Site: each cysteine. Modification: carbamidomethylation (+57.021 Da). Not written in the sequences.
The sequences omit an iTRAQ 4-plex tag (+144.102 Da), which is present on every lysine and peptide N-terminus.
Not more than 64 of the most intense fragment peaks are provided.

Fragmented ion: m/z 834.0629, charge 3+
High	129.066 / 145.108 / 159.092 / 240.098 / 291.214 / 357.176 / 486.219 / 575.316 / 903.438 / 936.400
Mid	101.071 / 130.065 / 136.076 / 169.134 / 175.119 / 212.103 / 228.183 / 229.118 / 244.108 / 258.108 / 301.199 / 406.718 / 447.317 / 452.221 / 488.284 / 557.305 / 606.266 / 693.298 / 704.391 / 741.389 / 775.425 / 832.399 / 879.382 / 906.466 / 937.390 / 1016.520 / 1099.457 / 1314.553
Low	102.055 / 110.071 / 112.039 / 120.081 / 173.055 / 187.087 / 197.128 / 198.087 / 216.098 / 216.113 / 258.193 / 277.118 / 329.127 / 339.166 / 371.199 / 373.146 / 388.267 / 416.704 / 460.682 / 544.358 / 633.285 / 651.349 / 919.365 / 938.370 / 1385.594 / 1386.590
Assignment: LTESPCALVASQYGWSGNMER
ID confidence: 0.99
Alternatives: none found
Mods: only the fixed ones
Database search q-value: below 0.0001
Protein match: Endoplasmin (Hsp90b1, P08113)
Species: Mus musculus
Fragment matches: immonium Q = 101.071; immonium E = 102.055; immonium Y = 136.076; tag ion = 145.108; immonium W = 159.092; y1 = 175.119; b1 = 258.193; internal-PCA = 329.127; b3 = 488.284; b4-H2O = 557.305; b4 = 575.316; y5 = 606.266; y6 = 693.298; b6 = 832.399; y7 = 879.382; b7 = 903.438; y8-NH3 = 919.365; y8 = 936.400; b8 = 1016.520; y9 = 1099.457; y11 = 1314.553; y12 = 1385.594; y12+i = 1386.590

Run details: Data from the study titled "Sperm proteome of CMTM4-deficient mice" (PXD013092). The sample analysed here came from Mus musculus. Conditions of this sample: material: sperm; itraq mix: Cmtm4 knockout and wild type. Digestion: trypsin. The instrument in this experiment was Q Exactive.